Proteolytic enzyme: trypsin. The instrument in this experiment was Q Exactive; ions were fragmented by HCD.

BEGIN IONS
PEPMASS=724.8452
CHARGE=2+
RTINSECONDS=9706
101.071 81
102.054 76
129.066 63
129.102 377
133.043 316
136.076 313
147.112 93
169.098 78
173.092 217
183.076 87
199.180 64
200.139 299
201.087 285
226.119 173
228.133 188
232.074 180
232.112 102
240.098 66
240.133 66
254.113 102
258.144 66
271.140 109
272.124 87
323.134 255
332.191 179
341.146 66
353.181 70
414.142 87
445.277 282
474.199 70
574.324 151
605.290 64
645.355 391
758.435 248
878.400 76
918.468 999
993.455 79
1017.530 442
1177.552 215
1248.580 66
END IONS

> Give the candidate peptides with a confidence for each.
{"EAAC(+57.02)VC(+57.02)IAELGQK": "99%"}

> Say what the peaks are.
147.11 y1
332.19 y3
445.28 y4
574.32 y5
645.36 y6
758.44 y7
918.47 y8
1017.53 y9
201.09 b2
272.12 b3
129.10 y1-H2O
258.14 y2-NH3
183.08 b2-H2O
254.11 b3-H2O
414.14 b4-H2O
102.05 a1
173.09 a2
232.07 int. AC(+57.02)
474.20 int. C(+57.02)IAE
101.07 imm. Q
133.04 imm. C(cam)

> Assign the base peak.
That peak, m/z 918.468, is y8: the last 8 residues (CIAELGQK), charge 1+.

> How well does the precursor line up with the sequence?
The expected m/z is 724.8472, making the error -2.8 ppm.